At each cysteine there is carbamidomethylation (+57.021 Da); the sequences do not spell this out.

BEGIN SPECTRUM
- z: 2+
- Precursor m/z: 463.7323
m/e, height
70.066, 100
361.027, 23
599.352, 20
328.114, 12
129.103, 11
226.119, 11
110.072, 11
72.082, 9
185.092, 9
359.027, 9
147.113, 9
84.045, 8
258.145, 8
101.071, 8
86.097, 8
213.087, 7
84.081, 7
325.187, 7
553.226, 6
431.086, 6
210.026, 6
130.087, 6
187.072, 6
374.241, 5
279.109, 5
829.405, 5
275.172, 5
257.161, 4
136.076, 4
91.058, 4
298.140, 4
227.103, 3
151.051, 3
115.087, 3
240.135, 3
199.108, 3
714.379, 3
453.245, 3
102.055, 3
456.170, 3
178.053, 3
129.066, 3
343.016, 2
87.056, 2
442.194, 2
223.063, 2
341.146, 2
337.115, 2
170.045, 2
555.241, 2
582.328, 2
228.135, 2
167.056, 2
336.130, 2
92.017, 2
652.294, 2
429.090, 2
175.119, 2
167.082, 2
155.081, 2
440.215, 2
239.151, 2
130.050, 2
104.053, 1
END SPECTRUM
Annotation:
| m/z | ion |
|---|---|
| 147.11 | y1+ +K |
| 275.17 | y2+ +Q |
| 374.24 | y3+ +V |
| 599.35 | y5+ +PQ |
| 714.38 | y6+ +D |
| 829.41 | y7+ +D |
| 213.09 | b2+ +PD |
| 328.11 | b3+ +D |
| 553.23 | b5+ +PQ |
| 652.29 | b6+ +V |
| 129.10 | y1-H2O+ |
| 130.09 | y1-NH3+ |
| 257.16 | y2-H2O+ |
| 258.15 | y2-NH3+ |
| 582.33 | y5-NH3+ |
| 185.09 | a2+ |
| 226.12 | internal PQ |
| 228.14 | internal QV |
| 325.19 | internal PQV |
| 341.15 | internal DPQ |
| 440.22 | internal DPQV |
| 453.25 | internal PQVQ |
| 456.17 | internal DDPQ |
| 70.07 | P immonium |
| 72.08 | V immonium |
| 84.05 | Q-NH3 immonium |
| 84.08 | K-NH3 immonium |
| 101.07 | Q immonium |
Candidate: PDDPQVQK [99%]
Explained intensity: 66%
Backbone bonds with an ion: 6 of 7
Specificity: one end was not made by the enzyme
Order not fixed by the main ion series: P4-Q5

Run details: The sample was taken from Homo sapiens. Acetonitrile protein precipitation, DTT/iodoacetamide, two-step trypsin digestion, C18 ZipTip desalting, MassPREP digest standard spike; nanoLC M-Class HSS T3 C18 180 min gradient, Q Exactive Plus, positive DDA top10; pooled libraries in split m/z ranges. Experimental condition: material: eccrine sweat; clinical group: healthy. The enzyme used for digestion was trypsin. Measured on Q Exactive Plus. Charge deconvolution was applied to those fragments whose charge was readable.